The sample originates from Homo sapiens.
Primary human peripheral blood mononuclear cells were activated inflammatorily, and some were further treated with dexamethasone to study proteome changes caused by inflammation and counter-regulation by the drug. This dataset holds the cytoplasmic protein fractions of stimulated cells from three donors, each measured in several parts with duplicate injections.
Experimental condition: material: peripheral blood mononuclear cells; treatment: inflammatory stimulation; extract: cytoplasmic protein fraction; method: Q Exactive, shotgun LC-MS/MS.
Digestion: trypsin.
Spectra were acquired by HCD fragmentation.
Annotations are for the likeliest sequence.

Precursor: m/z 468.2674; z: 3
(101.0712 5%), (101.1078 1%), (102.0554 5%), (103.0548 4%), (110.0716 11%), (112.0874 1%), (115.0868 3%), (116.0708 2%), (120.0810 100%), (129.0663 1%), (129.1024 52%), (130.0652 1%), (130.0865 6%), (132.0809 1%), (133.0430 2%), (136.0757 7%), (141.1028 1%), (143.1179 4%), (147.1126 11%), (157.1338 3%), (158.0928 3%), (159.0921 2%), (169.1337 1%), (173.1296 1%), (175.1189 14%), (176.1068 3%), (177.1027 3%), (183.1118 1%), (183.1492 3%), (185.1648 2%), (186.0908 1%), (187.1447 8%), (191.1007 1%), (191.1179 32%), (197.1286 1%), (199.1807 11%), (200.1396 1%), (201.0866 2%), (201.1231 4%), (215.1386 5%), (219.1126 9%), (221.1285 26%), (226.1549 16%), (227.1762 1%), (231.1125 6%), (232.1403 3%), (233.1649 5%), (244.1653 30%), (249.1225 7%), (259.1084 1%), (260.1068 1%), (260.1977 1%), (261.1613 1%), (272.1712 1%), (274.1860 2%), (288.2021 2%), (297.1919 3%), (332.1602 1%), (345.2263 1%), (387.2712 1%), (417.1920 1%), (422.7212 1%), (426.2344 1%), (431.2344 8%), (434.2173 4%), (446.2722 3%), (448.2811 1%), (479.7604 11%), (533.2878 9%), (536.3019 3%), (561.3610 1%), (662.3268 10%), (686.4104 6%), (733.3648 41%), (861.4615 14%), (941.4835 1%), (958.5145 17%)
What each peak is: 175.12 y1 +R | 274.19 y2 +V | 434.22 y3 +C[Carbamidomethyl] | 533.29 y4 +V | 662.33 y5 +E | 733.36 y6 +A | 861.46 y7 +K | 431.23 y7 2+ | 958.51 y8 +P | 479.76 y8 2+ | 536.30 y9 2+ +L | 219.11 b2 +AF | 158.09 y1-NH3 | 417.19 y3-NH3 | 422.72 y7-NH3 2+ | 941.48 y8-NH3 | 191.12 a2 | 199.18 internal IL-CO | 200.14 internal KA | 201.09 internal AE | 226.15 internal PK | 227.18 internal IL | 233.16 internal FI-CO | 260.11 internal VC[Carbamidomethyl] | 261.16 internal FI | 297.19 internal PKA | 426.23 internal PKAE | 101.11 Imm-K | 102.06 Imm-E | 112.09 Imm-R-NH3 | 120.08 Imm-F | 133.04 Imm-C(cam)
Proposed sequence: AFILPKAEVC[Carbamidomethyl]VR (99%)
Modifications: carbamidomethylation on C10
Elemental formula: C64H107N17O16S
Calculated monoisotopic mass: 1401.7802 Da
Matched intensity: 58%
Measured neutral mass: 1401.780 Da
Stretches of unproven order: A1-F2